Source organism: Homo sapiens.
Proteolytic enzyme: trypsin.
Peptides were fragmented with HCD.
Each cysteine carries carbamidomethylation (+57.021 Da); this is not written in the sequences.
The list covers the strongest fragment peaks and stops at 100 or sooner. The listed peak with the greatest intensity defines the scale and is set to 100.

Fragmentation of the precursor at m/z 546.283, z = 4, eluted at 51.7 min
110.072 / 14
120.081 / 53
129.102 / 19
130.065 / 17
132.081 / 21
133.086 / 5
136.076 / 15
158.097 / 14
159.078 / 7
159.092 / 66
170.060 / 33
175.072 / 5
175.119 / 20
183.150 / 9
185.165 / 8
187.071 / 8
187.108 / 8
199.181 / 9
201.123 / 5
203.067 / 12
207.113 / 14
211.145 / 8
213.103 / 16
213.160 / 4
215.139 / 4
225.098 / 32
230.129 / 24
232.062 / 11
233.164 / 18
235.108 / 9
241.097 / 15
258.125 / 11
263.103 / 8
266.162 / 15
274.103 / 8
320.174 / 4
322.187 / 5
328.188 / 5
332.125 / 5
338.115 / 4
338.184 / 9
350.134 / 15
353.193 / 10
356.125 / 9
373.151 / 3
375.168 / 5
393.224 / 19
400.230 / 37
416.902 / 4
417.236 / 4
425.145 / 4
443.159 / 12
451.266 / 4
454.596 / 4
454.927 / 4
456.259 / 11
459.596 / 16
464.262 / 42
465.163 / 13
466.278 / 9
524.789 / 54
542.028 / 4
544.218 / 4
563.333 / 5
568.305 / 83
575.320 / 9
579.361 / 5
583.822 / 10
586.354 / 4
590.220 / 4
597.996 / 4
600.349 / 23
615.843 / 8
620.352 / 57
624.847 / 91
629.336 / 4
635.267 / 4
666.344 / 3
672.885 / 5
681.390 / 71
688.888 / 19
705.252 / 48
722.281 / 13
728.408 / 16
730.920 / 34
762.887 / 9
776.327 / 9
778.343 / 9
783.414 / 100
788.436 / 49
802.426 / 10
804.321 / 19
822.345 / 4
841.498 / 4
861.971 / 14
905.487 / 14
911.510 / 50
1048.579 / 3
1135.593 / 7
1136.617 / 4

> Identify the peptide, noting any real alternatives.
WADSFDVLLSHKYGVAAFR (99%)

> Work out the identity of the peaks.
110.072 -> immonium H, 120.081 -> immonium F, 136.076 -> immonium Y, 159.078 -> AD-CO internal, 159.092 -> immonium W, 175.072 -> DS-CO internal, 175.119 -> y1, 185.165 -> VL-CO internal, 187.071 -> AD internal, 201.123 -> LS internal, 203.067 -> DS internal, 207.113 -> SF-CO internal, 213.160 -> VL internal, 225.098 -> SH internal, 230.129 -> a2, 235.108 -> SF internal, 258.125 -> b2, 263.103 -> FD internal, 266.162 -> HK internal, 274.103 -> ADS internal, 320.174 -> LSH-H2O internal, 322.187 -> y2, 328.188 -> DVL internal, 332.125 -> DSF-H2O internal, 338.184 -> LSH internal, 350.134 -> DSF internal, 353.193 -> SHK internal, 373.151 -> b3, 393.224 -> y3, 416.902 -> y11(3+), 417.236 -> y11(3+) iso1, 451.266 -> LLSH internal, 454.596 -> y12(3+), 454.927 -> y12(3+) iso1, 456.259 -> y8(2+), 464.262 -> y4, 465.163 -> DSFD internal, 466.278 -> LSHK internal, 524.789 -> y9(2+), 542.028 -> precursor-NH3(4+), 563.333 -> y5, 568.305 -> y10(2+), 615.843 -> y11-H2O(2+), 620.352 -> y6, 624.847 -> y11(2+), 681.390 -> y12(2+), 722.281 -> b6, 730.920 -> y13(2+), 783.414 -> y7, 788.436 -> y14(2+), 861.971 -> y15(2+), 905.487 -> y16(2+), 911.510 -> y8, 1048.579 -> y9, 1135.593 -> y10

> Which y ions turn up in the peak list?
y1, y2, y3, y4, y5, y6, y7, y8, y9, y10, y11, y12, y13, y14, y15 and y16.

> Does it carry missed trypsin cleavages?
Number missed: 1, directly after K12.

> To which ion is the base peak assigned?
At m/z 783.414 the ion is y7, which denotes the last 7 residues (YGVAAFR), charge 1+.

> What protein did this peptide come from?
Regulator of G-protein signaling 8 (RGS8, P57771), residues 53 to 71.